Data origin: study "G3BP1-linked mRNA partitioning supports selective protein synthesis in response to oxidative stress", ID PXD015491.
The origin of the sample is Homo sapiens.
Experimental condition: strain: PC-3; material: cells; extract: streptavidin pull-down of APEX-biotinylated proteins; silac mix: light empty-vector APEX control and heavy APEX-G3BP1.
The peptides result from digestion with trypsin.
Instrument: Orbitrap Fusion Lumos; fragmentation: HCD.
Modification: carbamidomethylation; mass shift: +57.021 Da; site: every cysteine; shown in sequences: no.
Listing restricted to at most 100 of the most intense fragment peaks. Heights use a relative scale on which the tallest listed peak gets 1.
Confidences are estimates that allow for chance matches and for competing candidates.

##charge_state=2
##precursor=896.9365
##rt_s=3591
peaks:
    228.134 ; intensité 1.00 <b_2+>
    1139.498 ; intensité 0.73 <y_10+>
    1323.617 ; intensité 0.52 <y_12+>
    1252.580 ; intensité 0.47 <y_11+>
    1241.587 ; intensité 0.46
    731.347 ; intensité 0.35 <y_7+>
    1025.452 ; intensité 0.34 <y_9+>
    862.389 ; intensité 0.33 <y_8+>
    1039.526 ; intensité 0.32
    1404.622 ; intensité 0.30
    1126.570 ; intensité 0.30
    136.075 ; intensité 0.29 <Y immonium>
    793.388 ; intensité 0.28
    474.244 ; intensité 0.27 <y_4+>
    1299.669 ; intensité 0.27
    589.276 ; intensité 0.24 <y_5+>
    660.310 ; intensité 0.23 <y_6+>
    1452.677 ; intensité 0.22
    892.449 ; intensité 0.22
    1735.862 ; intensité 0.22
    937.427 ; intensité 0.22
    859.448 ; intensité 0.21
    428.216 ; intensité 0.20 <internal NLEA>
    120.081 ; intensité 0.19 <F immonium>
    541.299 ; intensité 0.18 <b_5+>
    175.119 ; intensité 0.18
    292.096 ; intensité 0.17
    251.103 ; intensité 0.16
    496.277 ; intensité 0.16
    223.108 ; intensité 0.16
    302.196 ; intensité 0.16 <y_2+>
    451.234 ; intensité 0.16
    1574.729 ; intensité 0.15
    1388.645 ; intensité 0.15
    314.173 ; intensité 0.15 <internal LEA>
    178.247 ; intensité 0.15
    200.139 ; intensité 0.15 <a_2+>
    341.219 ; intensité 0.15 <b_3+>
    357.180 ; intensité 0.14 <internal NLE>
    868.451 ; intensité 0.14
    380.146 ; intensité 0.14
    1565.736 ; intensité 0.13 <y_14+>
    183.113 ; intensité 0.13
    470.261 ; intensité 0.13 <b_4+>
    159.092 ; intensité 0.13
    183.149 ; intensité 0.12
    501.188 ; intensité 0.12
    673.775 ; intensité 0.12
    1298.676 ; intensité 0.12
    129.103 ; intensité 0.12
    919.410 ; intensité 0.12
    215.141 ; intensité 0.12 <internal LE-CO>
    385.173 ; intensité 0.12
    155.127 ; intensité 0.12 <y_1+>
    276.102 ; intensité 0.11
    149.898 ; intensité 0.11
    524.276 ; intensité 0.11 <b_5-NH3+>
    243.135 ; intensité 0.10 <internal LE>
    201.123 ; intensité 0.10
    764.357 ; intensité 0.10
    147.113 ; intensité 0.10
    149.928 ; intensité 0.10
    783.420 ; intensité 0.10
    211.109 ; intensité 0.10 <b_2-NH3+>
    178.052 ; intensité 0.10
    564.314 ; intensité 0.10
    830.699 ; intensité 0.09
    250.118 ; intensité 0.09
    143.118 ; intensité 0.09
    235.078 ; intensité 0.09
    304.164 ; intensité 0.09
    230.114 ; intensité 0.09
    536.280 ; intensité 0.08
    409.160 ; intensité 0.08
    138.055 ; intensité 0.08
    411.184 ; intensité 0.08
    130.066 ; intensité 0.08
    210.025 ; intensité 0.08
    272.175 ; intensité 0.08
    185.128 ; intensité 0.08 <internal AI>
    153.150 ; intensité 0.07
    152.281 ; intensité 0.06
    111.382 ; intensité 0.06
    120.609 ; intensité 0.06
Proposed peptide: LNLEAINYMAADGDFK[+8.0142]
Confidence in the match: 99%
PTMs: a heavy SILAC label on K16
Calculated monoisotopic mass: 1791.8593 Da
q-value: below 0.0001
From protein: Galectin-1 (LGALS1, P09382)
Residues: 113-128
Observed mass: 1791.858 Da
Stretches of unproven order: L1-N2, G13-D14